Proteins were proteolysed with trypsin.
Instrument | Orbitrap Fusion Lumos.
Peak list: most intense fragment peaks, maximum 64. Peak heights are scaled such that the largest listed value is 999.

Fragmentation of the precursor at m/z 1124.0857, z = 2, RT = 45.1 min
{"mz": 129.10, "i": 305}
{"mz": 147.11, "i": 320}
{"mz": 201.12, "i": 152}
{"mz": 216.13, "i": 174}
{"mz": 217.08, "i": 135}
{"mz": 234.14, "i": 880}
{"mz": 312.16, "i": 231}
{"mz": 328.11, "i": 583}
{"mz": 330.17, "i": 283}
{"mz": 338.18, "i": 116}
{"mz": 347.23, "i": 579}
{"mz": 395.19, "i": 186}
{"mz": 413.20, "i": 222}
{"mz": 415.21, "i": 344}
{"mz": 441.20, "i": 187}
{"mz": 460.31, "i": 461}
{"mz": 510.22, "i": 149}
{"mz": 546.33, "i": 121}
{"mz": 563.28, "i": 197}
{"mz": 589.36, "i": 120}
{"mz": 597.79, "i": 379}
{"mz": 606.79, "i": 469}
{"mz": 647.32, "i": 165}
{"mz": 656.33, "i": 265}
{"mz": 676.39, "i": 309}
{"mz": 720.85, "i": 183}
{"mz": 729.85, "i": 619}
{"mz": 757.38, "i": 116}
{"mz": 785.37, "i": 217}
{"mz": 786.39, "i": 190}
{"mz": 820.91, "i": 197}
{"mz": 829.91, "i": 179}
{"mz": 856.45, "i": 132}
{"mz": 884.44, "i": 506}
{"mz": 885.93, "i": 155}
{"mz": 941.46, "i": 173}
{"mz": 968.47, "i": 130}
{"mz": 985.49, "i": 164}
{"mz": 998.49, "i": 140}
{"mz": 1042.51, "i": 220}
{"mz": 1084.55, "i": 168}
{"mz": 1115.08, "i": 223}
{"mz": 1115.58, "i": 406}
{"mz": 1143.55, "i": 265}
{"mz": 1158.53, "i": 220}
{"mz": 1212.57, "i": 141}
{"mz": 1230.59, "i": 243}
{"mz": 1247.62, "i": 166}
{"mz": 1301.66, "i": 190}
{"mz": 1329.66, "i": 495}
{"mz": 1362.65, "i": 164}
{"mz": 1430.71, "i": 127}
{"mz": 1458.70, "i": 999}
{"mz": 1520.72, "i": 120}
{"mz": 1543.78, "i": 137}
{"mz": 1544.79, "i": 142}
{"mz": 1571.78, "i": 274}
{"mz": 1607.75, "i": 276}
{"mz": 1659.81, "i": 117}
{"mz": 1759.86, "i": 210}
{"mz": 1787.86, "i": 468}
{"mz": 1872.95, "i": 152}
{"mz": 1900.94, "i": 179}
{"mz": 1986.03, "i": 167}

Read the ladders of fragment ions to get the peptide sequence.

The neutral mass of the precursor (m/z 1124.0857, 2+) is 2246.157 Da.

y ladder as read from the C-terminus, with water plus a proton (19.018) as the base:
y1 147.11: +128.09 = K
y2 234.14: +87.03 = S
y3 347.23: +113.09 = L/I
y4 460.31: +113.08 = L/I
y5 589.36: +129.05 = E
y6 676.39: +87.03 = S
Going from the last y ion to the whole peptide (MH+): 1570.77 = residues not identified by this step

The b series is read from the N-terminus and starts from a proton (1.007):
b(n) 415.21: +414.20 = residues not identified by this step
b(n) 785.37: +370.16 = residues not identified by this step
b(n) 884.44: +99.07 = V
b(n) 941.46: +57.02 = G
b(n) 1042.51: +101.05 = T
b(n) 1143.55: +101.04 = T
b(n) 1230.59: +87.04 = S
b(n) 1329.66: +99.07 = V
b(n) 1458.70: +129.04 = E
b(n) 1571.78: +113.08 = L/I
b(n) 1787.86: +216.08 = a gap consistent with D + T, or E + S
b(n) 1900.94: +113.08 = L/I
MH+ - H2O - last b ion: 328.21 = residues not identified by this step

These singly charged ions give only part of the sequence: [414.20 Da][370.16 Da]VGTTSVELSELLSK. L stands for leucine or isoleucine, which have the same mass.

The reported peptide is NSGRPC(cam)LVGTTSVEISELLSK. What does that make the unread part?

Gap 414.20 -> NSGR (414.198)
Gap 370.16 -> PC(cam)L (370.167)
Peptide mass: 2246.158 Da (calculated).

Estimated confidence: 99%
Interpreted peaks:
- y1-H2O+, 129.10
- y1+, 147.11
- int IS, 201.12
- y2-H2O+, 216.13
- int SE, 217.08
- y2+, 234.14
- int EIS-H2O, 312.16
- int EIS, 330.17
- y3+, 347.23
- b4+, 415.21
- y4+, 460.31
- b11-H2O++, 563.28
- y5+, 589.36
- b12-H2O++, 606.79
- b13-H2O++, 656.33
- y6+, 676.39
- b14-H2O++, 720.85
- b14++, 729.85
- a7+, 757.38
- b7+, 785.37
- b15++, 786.39
- b16-H2O++, 820.91
- b16++, 829.91
- a8+, 856.45
- b8+, 884.44
- b9+, 941.46
- b10+, 1042.51
- parent-H2O++, 1115.08
- parent-NH3++, 1115.58
- b11+, 1143.55
- b12-H2O+, 1212.57
- b12+, 1230.59
- a13+, 1301.66
- b13+, 1329.66
- a14+, 1430.71
- b14+, 1458.70
- b15+, 1571.78
- a17+, 1759.86
- b17+, 1787.86
- a18+, 1872.95
- b18+, 1900.94